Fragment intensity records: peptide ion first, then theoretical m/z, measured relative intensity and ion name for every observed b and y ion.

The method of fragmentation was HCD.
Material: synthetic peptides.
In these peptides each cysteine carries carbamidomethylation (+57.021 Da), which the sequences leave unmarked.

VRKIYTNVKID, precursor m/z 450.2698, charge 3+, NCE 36
BEGIN PEAKS
384.272 , 100.0 (b3)
875.510 , 62.0 (b7)
375.224 , 57.3 (y3)
497.356 , 46.1 (b4)
134.045 , 44.2 (y1)
474.292 , 37.5 (y4)
256.177 , 29.4 (b2)
974.578 , 24.8 (b8)
247.129 , 22.1 (y2)
660.419 , 18.6 (b5)
249.182 , 17.4 (b4 2+)
438.259 , 17.1 (b7 2+)
588.335 , 13.3 (y5)
761.467 , 13.1 (b6)
689.383 , 11.8 (y6)
487.793 , 10.3 (b8 2+)
381.237 , 8.4 (b6 2+)
330.713 , 7.8 (b5 2+)
END PEAKS

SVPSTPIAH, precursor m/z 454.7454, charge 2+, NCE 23
BEGIN PEAKS
361.695 , 100.0 (y7 2+)
722.383 , 19.3 (y7)
187.108 , 5.8 (b2)
437.251 , 3.3 (y4)
625.330 , 2.9 (y6)
156.077 , 2.6 (y1)
538.298 , 2.4 (y5)
227.114 , 0.6 (y2)
411.229 , 0.2 (y8 2+)
284.160 , 0.1 (b3)
340.198 , 0.1 (y3)
269.653 , 0.1 (y5 2+)
219.129 , 0.1 (y4 2+)
END PEAKS

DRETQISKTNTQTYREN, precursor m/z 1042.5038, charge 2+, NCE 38
BEGIN PEAKS
976.477 , 100.0 (b16 2+)
984.990 , 97.3 (y16 2+)
1025.465 , 81.4 (y8)
743.368 , 29.8 (b6)
401.178 , 29.5 (b3)
1126.512 , 28.2 (y9)
911.956 , 26.4 (b15 2+)
1341.639 , 25.9 (y11)
830.400 , 18.8 (b7)
630.284 , 18.2 (b5)
502.226 , 18.1 (b4)
958.495 , 15.1 (b8)
END PEAKS

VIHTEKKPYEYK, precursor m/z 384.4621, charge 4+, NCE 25
BEGIN PEAKS
479.258 , 100.0 (y11 3+)
441.563 , 62.5 (y10 3+)
593.311 , 26.6 (y9 2+)
350.171 , 17.9 (y5 2+)
310.176 , 16.9 (y2)
699.335 , 15.5 (y5)
439.219 , 8.9 (y3)
661.841 , 8.8 (y10 2+)
147.113 , 6.9 (y1)
478.266 , 6.8 (y7 2+)
END PEAKS

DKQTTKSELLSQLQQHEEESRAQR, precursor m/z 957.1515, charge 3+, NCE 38
BEGIN PEAKS
175.119 , 100.0 (y1)
1084.538 , 87.9 (y18 2+)
244.129 , 61.7 (b2)
372.188 , 54.4 (b3)
863.417 , 45.8 (y14 2+)
1148.586 , 44.9 (y19 2+)
976.501 , 40.7 (y16 2+)
919.959 , 36.7 (y15 2+)
374.215 , 35.0 (y3)
1249.633 , 32.1 (y21 2+)
1041.022 , 29.7 (y17 2+)
699.329 , 22.1 (y11 2+)
746.390 , 21.9 (y6)
755.871 , 18.2 (y12 2+)
875.433 , 17.3 (y7)
473.235 , 13.3 (b4)
303.178 , 13.2 (y2)
819.901 , 11.2 (y13 2+)
438.220 , 10.1 (y7 2+)
309.178 , 8.5 (y5 2+)
574.283 , 8.2 (b5)
END PEAKS

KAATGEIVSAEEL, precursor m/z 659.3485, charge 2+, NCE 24
BEGIN PEAKS
1057.552 , 100.0 (b11)
770.441 , 90.2 (b8)
928.510 , 55.2 (b10)
529.280 , 46.8 (b11 2+)
593.801 , 42.9 (b12 2+)
261.145 , 38.2 (y2)
857.473 , 32.6 (b9)
1186.595 , 31.6 (b12)
671.372 , 30.8 (b7)
132.102 , 24.7 (y1)
548.256 , 21.3 (y5)
558.288 , 15.6 (b6)
390.187 , 14.0 (y3)
429.240 , 9.9 (b9 2+)
429.246 , 9.9 (b5)
647.325 , 9.4 (y6)
464.759 , 8.6 (b10 2+)
461.224 , 5.8 (y4)
271.176 , 5.4 (b3)
372.224 , 4.6 (b4)
385.724 , 3.5 (b8 2+)
760.409 , 2.5 (y7)
200.139 , 1.5 (b2)
1047.520 , 1.2 (y10)
1118.558 , 0.7 (y11)
336.190 , 0.7 (b7 2+)
END PEAKS

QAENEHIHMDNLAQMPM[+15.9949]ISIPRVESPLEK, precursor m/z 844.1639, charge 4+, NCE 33
BEGIN PEAKS
806.442 , 100.0 (y14 2+)
147.113 , 34.1 (y1)
1054.589 , 29.1 (y9)
200.103 , 25.5 (b2)
752.336 , 22.8 (b13 2+)
276.155 , 20.8 (y2)
871.963 , 20.4 (y15 2+)
716.817 , 19.4 (b12 2+)
486.292 , 18.2 (y4)
660.275 , 17.8 (b11 2+)
816.365 , 17.1 (b14 2+)
971.510 , 16.5 (y17 2+)
537.964 , 16.3 (y14 3+)
1254.705 , 14.0 (y11)
573.324 , 13.6 (y5)
684.398 , 10.7 (y12 2+)
1367.789 , 10.6 (y12)
757.916 , 8.9 (y13 2+)
1611.877 , 8.7 (y14)
935.992 , 8.6 (y16 2+)
329.146 , 7.0 (b3)
702.367 , 6.2 (y6)
959.433 , 5.5 (b8)
627.856 , 5.5 (y11 2+)
822.374 , 5.0 (b7)
603.254 , 5.0 (b10 2+)
END PEAKS

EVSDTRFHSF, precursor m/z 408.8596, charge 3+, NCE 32
BEGIN PEAKS
166.086 , 100.0 (y1)
498.730 , 95.1 (y8 2+)
253.118 , 93.7 (y2)
397.701 , 92.1 (y6 2+)
455.214 , 27.8 (y7 2+)
794.394 , 20.0 (y6)
909.421 , 13.2 (y7)
390.177 , 11.0 (y3)
996.453 , 7.8 (y8)
693.347 , 5.6 (y5)
END PEAKS

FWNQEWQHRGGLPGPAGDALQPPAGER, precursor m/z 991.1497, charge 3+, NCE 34
BEGIN PEAKS
626.326 , 100.0 (y6)
938.505 , 51.0 (y9)
334.155 , 35.0 (b2)
1134.075 , 28.6 (y22 2+)
1432.718 , 27.1 (y15)
1110.554 , 23.0 (y11)
175.119 , 22.5 (y1)
977.006 , 20.6 (y20 2+)
716.863 , 18.7 (y15 2+)
754.384 , 17.7 (y7)
908.477 , 17.3 (y19 2+)
1053.532 , 17.0 (y10)
1319.647 , 16.4 (y25 2+)
529.273 , 14.8 (y5)
867.468 , 13.9 (y8)
1335.665 , 12.0 (y14)
1278.644 , 11.2 (y13)
713.824 , 10.9 (b11 2+)
1539.724 , 10.6 (b12)
1198.596 , 10.4 (y23 2+)
705.299 , 9.4 (b5)
1262.626 , 9.3 (y24 2+)
448.198 , 9.2 (b3)
1041.035 , 8.3 (y21 2+)
847.403 , 7.5 (b14 2+)
1017.472 , 6.7 (b18 2+)
361.183 , 6.4 (y3)
770.366 , 6.2 (b12 2+)
1181.591 , 6.2 (y12)
313.666 , 6.1 (y6 2+)
639.826 , 5.1 (y13 2+)
931.448 , 5.1 (b16 2+)
END PEAKS